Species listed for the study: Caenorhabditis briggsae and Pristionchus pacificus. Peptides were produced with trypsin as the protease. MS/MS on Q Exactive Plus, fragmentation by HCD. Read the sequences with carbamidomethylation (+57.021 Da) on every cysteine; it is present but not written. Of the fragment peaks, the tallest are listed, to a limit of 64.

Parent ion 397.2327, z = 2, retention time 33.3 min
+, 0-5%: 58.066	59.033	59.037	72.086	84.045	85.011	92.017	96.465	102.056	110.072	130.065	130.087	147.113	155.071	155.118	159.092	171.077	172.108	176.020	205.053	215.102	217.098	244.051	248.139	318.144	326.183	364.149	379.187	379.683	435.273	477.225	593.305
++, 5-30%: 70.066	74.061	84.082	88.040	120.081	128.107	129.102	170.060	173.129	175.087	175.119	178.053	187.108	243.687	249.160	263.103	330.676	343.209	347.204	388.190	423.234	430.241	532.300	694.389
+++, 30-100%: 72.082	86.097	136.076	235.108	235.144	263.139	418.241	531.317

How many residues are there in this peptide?
7 residues long.

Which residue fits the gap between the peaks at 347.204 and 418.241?
gap=71.037; residue=alanine (A); residue mass=71.037

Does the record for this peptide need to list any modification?
No reportable modification.

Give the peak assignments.
175.119,y1
347.204,y3
418.241,y4
694.389,y6
263.139,b2
235.144,a2
72.082,imm(V)
74.061,imm(T)
86.097,imm(L/I)
136.076,imm(Y)

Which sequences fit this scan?
VYIATAR (prob. 0.95)